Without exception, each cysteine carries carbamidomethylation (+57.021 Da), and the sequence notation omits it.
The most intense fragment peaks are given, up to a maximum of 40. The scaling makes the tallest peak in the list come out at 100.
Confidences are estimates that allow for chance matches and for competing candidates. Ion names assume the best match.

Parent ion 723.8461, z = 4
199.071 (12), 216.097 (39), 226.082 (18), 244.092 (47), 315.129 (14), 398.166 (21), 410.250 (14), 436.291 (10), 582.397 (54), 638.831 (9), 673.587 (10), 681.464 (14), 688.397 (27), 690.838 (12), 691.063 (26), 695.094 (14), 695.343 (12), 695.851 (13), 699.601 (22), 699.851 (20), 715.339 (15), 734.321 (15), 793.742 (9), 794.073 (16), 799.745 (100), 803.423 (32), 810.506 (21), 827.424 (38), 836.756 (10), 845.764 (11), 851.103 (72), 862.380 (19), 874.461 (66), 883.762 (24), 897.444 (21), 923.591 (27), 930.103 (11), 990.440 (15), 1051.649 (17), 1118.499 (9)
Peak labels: none made
Best match: no reliable match
Observed mass: 2891.355 Da

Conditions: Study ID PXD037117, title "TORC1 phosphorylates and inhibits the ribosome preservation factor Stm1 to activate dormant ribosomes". Species in the dataset: Saccharomyces cerevisiae and Homo sapiens. Sample details: extract: phosphopeptides (Fe(III)-IMAC enrichment). The experiment used Orbitrap Fusion Lumos as its mass spectrometer.